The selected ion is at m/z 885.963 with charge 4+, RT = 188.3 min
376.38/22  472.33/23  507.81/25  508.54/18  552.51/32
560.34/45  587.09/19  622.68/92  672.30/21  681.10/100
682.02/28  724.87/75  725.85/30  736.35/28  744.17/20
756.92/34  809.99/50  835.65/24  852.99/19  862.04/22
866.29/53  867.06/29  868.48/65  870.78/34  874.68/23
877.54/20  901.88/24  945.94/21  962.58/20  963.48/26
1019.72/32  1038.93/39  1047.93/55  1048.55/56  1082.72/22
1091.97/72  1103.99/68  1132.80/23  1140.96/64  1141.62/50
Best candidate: [TMT6plex]-GTQAC[Carbamidomethyl]ITAASAVSGIIADLDTTIMFATAGTLNR - tentative
Neutral mass: 3539.823 Da
What each peak is: 560.34 -> y(5)+, 866.29 -> b(16)++, 870.78 -> y(16)++, 901.88 -> b(17)++, 962.58 -> y(18)++, 1047.93 -> y(20)++, 1140.96 -> y(22)++

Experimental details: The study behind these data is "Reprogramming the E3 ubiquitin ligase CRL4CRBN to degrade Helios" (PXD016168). Source species: Homo sapiens. Conditions of this sample: run type: fraction series; strain: Jurkat; material: cells; health: T-cell acute lymphoblastic leukemia cell line; time: 4 hours; tmt channels: vehicle (DMSO) x3, ALV1 1 µM, ALV2 1 µM; fraction: 15. Digestion enzyme: trypsin. Note that the data were acquired on Orbitrap Fusion Lumos with CID fragmentation. The fragment scans are low resolution (about ±0.5 m/z).